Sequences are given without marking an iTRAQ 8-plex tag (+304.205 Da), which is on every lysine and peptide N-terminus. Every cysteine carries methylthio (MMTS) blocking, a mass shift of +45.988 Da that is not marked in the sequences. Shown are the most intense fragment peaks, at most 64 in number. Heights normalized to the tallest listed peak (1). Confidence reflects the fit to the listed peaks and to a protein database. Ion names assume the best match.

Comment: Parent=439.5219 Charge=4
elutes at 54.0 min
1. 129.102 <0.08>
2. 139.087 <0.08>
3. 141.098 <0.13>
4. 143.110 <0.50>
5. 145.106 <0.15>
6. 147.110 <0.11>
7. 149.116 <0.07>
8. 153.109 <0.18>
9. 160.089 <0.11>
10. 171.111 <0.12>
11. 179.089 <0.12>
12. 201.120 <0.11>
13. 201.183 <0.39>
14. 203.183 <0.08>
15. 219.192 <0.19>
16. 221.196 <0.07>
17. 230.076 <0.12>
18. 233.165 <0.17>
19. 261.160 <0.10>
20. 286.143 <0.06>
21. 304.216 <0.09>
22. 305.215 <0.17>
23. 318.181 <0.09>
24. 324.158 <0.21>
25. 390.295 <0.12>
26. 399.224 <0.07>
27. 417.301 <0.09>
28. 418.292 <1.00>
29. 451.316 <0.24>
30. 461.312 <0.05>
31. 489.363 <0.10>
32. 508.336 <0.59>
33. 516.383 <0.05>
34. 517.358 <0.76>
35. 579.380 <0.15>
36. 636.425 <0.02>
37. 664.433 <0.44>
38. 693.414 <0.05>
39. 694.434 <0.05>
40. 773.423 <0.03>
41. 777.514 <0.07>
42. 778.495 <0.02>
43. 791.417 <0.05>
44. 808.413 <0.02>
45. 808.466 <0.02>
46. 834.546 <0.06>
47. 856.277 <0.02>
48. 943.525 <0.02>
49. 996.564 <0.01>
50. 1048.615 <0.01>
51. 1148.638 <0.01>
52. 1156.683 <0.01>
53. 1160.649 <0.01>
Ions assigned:
451.316  y_1
508.336  y_2
579.380  y_3
693.414  y_4
418.292  b_1
517.358  b_2
664.433  b_3
777.514  b_4
834.546  b_5
791.417  y_5-NH3
390.295  a_1
489.363  a_2
636.425  a_3
171.111  int LG
230.076  int DN
233.165  int FL-CO
261.160  int FL
318.181  int FLG
399.224  int LGLD
Proposed sequence: LVFLGLDNAGK
Match probability: 99%
Backbone bonds with an ion: 9 of 10; Observed mass: 1754.058 Da; Order not fixed by the main ion series: L6-D7

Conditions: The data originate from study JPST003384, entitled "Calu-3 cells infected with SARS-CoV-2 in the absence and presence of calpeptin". The sample under study is from Homo sapiens. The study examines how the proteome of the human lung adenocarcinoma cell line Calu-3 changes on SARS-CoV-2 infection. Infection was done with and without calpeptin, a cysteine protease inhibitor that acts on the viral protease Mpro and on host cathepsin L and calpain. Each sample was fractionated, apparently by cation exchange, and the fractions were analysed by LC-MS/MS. The sample: strain: Calu-3; material: cells. Enzymatic digestion was performed using trypsin. Instrument for these spectra: TripleTOF 5600.